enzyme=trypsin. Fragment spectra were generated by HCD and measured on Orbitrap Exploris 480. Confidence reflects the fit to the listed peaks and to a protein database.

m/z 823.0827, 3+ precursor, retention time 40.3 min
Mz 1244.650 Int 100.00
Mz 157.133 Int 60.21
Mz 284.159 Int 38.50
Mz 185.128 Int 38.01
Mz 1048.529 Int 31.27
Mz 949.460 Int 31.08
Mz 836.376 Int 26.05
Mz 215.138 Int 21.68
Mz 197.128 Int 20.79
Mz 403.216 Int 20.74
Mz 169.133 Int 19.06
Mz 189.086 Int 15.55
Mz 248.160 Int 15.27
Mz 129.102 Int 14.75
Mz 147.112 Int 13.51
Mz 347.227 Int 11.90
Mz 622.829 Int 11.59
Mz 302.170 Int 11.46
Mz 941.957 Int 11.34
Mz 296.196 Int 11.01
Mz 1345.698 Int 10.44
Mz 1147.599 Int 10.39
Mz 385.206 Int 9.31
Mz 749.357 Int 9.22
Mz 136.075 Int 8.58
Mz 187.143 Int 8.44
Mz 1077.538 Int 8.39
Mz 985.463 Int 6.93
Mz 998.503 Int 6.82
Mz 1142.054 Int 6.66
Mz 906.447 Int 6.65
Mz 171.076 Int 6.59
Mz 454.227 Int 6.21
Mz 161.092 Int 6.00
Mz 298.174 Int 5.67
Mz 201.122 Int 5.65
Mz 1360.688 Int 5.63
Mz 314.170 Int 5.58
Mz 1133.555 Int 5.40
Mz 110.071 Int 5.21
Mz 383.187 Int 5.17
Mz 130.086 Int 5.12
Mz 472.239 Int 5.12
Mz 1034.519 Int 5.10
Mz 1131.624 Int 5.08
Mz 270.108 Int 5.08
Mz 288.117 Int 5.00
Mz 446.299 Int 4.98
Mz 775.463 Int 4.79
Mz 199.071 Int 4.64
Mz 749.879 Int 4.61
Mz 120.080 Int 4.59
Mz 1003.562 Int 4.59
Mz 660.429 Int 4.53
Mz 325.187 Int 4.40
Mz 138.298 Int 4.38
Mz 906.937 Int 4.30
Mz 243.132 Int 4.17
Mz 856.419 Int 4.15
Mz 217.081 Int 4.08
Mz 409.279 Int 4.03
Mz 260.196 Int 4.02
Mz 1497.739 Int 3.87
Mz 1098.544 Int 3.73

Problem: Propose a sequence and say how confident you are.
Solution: ALESAIANAEHNDGADIDTLVVTK [high, 99%]

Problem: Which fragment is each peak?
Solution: 110.071 Imm-H, 129.102 y_1-H2O, 130.086 y_1-NH3, 147.112 y_1, 157.133 a_2, 185.128 b_2, 215.138 y_4-NH3(2+), 248.160 y_2, 270.108 int ESA-H2O, 288.117 int ESA, 314.170 b_3, 347.227 y_3, 383.187 b_4-H2O, 446.299 y_4, 454.227 b_5-H2O, 472.239 b_5, 660.429 y_6, 775.463 y_7, 906.447 y_17(2+), 941.957 y_18(2+), 998.503 y_19(2+), 1003.562 y_9, 1077.538 y_21(2+), 1131.624 y_11, 1142.054 y_22(2+), 1360.688 y_13, 1497.739 y_14